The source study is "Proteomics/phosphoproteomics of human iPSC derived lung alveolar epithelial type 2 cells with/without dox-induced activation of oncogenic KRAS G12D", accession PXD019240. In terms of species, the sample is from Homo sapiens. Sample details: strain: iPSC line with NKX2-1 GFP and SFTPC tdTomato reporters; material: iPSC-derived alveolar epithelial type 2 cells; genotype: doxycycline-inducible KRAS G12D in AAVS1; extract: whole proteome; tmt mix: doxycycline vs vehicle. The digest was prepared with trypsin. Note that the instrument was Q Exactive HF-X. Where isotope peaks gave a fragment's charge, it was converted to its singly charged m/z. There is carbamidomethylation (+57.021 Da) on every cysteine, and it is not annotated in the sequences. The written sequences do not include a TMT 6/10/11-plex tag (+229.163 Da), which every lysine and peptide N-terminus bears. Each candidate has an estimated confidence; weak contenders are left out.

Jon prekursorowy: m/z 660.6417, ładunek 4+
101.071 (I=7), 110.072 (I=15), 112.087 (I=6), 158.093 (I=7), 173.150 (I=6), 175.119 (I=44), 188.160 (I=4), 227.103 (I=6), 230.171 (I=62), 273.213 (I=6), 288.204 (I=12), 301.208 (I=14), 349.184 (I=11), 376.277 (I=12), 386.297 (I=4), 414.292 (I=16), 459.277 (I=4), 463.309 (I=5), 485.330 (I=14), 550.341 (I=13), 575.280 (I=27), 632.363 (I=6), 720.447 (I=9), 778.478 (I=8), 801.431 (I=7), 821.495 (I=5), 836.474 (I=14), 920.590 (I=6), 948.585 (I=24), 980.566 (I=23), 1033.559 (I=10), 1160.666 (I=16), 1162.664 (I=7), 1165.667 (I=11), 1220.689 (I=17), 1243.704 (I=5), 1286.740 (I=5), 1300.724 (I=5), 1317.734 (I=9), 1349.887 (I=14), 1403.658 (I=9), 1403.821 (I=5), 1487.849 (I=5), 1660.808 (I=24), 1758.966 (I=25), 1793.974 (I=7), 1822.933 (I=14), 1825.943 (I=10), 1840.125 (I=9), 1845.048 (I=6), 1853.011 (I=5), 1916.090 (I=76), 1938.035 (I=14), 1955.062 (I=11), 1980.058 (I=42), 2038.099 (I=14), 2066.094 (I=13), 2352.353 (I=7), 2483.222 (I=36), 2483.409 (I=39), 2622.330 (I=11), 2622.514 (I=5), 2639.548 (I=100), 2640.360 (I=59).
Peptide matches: {"TQLNDSLKEIHQKELR": "90%"}
Elemental formula: C107[13C]12H202N29[15N]3O34 | Calculated monoisotopic mass: 2638.5375 Da | Error: +0.1 ppm | From protein: Golgin subfamily B member 1 (GOLGB1, Q14789) | Location: 3032-3047 | Species: Homo sapiens | Observed mass: 2638.538 Da | Order not fixed by the main ion series: T1-Q2, L3-D5, S6-E9, I10-E14
Interpreted peaks: 2639.548 [precursor] | 230.171 [whole tag] | 175.119 [y1] | 110.072 [imm H] | 288.204 [y2] | 801.431 [b5] | 158.093 [y1-NH3] | 2352.353 [b14] | 101.071 [imm Q] | 112.087 [imm R-NH3] | 1487.849 [b9] | 459.277 [b2]